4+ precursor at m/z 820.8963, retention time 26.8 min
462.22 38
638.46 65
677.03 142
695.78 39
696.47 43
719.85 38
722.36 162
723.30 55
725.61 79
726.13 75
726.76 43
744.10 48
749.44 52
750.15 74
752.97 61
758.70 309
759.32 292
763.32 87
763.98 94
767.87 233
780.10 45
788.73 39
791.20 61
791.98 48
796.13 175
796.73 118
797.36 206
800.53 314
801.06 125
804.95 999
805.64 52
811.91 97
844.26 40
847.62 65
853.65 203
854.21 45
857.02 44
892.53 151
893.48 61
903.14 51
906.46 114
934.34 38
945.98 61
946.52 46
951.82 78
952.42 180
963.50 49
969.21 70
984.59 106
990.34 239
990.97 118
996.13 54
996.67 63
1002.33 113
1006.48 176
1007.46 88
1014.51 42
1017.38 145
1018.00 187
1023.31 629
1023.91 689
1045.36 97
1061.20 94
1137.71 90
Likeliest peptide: VMITHGVDVTAQDTTGHSALHLAAKNSHHEC
Assignment confidence: 0.90
Formula: C137H218N44O46S2 | Calculated mass: 3279.5513 Da | Precursor mass error: +1.5 ppm | Cleavages seen: 3 of 30
Fragment annotation:
726.13,y(6)+
952.42,b(9)+
1018.00,b(20)++
804.95,b(16)-H2O++

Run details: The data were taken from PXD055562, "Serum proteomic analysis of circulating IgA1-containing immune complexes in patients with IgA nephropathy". Organism of origin: Homo sapiens. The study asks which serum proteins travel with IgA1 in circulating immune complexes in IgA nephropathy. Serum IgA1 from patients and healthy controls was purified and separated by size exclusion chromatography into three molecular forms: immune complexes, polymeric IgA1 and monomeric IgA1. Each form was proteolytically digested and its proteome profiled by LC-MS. The protease here was trypsin. Instrument for these spectra: LTQ Orbitrap Velos. MS2 resolution: low (0.5 m/z tolerance).